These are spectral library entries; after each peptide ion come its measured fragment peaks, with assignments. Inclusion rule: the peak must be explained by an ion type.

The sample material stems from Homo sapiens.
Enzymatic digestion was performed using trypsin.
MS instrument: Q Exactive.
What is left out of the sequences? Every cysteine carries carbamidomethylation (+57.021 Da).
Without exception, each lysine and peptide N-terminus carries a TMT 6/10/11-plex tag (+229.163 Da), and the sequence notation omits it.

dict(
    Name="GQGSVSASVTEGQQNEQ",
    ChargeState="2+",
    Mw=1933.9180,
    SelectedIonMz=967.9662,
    peaks=[(147.076, 379, "y1"), (186.087, 248, "int(QG)"), (216.097, 121, "int(NE-CO)"), (226.081, 244, "int(NE-H2O)"), (230.170, 504, "intact tag"), (231.097, 165, "int(TE)"), (243.108, 100, "int(QN)"), (244.092, 190, "int(NE)"), (258.108, 292, "y2-H2O"), (287.191, 215, "b1"), (288.119, 80, "int(TEG)"), (314.145, 109, "int(GQQ)"), (372.151, 130, "y3-H2O"), (387.255, 177, "a2"), (390.161, 87, "y3"), (415.249, 308, "b2"), (472.271, 282, "b3"), (500.208, 117, "y4-H2O"), (531.307, 397, "a4"), (541.292, 81, "b4-H2O"), (559.302, 795, "b4"), (630.375, 464, "a5"), (640.358, 133, "b5-H2O"), (658.370, 969, "b5"), (717.406, 183, "a6"), (727.394, 263, "b6-H2O"), (745.401, 885, "b6"), (788.444, 227, "a7"), (798.430, 225, "b7-H2O"), (816.438, 781, "b7"), (875.475, 255, "a8"), (885.460, 534, "b8-H2O"), (903.470, 999, "b8"), (974.545, 204, "a9"), (984.530, 249, "b9-H2O"), (1002.537, 381, "b9"), (1085.577, 98, "b10-H2O"), (1103.585, 243, "b10"), (1232.625, 147, "b11"), (1289.651, 87, "b12")]
)
Conf.: 99%

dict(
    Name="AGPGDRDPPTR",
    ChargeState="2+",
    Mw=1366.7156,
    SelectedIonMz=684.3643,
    peaks=[(112.087, 61, "R-NH3 immonium"), (158.092, 52, "y1-NH3"), (175.119, 196, "y1"), (199.107, 42, "int(PT)"), (230.170, 147, "intact tag"), (273.212, 41, "a1"), (301.206, 77, "b1"), (356.192, 102, "y3-NH3"), (358.226, 56, "b2"), (449.732, 68, "b7++"), (452.261, 41, "y4-H2O"), (453.245, 87, "y4-NH3"), (470.271, 999, "y4"), (627.328, 203, "b5"), (783.429, 59, "b6"), (881.431, 138, "b7-NH3"), (898.456, 319, "b7")]
)
Conf.: 99%

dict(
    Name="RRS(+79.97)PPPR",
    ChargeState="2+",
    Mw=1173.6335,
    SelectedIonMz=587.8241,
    peaks=[(112.087, 204, "R-NH3 immonium"), (175.119, 100, "y1"), (230.170, 91, "intact tag"), (272.171, 89, "y2"), (352.198, 82, "y3-NH3"), (369.225, 75, "y3"), (386.272, 210, "b1"), (448.268, 127, "y4-H2O"), (449.252, 60, "y4-NH3"), (466.278, 771, "y4"), (535.300, 137, "y5-H3PO4"), (538.836, 999, "p-H3PO4++"), (542.374, 89, "b2"), (611.394, 208, "b3-H3PO4")]
)
Conf.: 99%

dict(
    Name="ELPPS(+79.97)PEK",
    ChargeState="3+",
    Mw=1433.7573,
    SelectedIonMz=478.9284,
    peaks=[(230.170, 310, "intact tag"), (301.688, 71, "y3++"), (331.217, 161, "a1"), (336.198, 35, "y4-H3PO4++"), (359.212, 833, "b1"), (376.275, 238, "y1"), (444.301, 238, "a2"), (472.296, 999, "b2"), (487.307, 74, "y2-H2O"), (505.317, 231, "y2"), (569.347, 49, "b3"), (602.369, 71, "y3"), (671.391, 30, "y4-H3PO4"), (735.419, 24, "b5-H3PO4"), (768.443, 42, "y5-H3PO4")]
)
Conf.: 99%

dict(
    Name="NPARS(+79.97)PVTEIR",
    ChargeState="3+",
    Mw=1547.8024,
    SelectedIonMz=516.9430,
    peaks=[(112.087, 276, "R-NH3 immonium"), (158.092, 198, "y1-NH3"), (169.133, 130, "int(PV-CO)"), (175.119, 921, "y1"), (197.128, 107, "int(PV)"), (230.170, 999, "intact tag"), (231.097, 102, "int(TE)"), (271.175, 152, "y2-NH3"), (288.202, 810, "y2"), (316.217, 98, "a1"), (334.704, 323, "b4++"), (344.212, 735, "b1"), (369.215, 500, "b5-H3PO4++"), (417.246, 65, "y3"), (418.205, 74, "b5++"), (427.218, 93, "int(PVTE)"), (441.264, 91, "b2"), (484.280, 346, "p-H3PO4+++"), (512.302, 243, "b3"), (582.320, 200, "b9-H3PO4++"), (617.363, 87, "y5"), (651.376, 80, "b4-NH3"), (714.412, 543, "y6"), (783.435, 81, "y7-H3PO4")]
)
Conf.: 99%